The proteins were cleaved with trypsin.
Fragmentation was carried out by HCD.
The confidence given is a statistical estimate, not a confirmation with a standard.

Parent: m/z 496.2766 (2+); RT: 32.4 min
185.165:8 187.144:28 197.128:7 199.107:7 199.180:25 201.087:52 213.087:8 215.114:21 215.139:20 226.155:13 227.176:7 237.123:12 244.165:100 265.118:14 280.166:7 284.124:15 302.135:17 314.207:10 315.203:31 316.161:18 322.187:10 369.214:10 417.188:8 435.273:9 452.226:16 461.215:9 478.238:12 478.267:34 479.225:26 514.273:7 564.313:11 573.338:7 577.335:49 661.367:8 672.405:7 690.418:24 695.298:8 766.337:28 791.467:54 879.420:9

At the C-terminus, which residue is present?
Residue: lysine (K).

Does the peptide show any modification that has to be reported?
No modification to report.

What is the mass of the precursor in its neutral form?
990.539 Da; that is (m/z − 1.00728) times 2.

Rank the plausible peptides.
AETLVYAPK [99%]

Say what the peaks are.
187.14 is internal TL-CO, 197.13 is internal TL-H2O, 201.09 is b2, 215.14 is internal TL, 226.16 is y2-H2O, 244.17 is y2, 284.12 is b3-H2O, 302.14 is b3, 314.21 is internal TLV, 315.20 is y3, 478.27 is y4, 577.34 is y5, 690.42 is y6, 791.47 is y7

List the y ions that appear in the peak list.
y2, y3, y4, y5, y6 and y7.

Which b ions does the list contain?
b2 and b3.

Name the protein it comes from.
ABC transporter, ATP-binding protein (CT1303, Q8KCV7), residues 291 to 299.

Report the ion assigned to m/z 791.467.
The m/z 791.467 peak is y7, meaning the last 7 residues (TLVYAPK), charge 1+.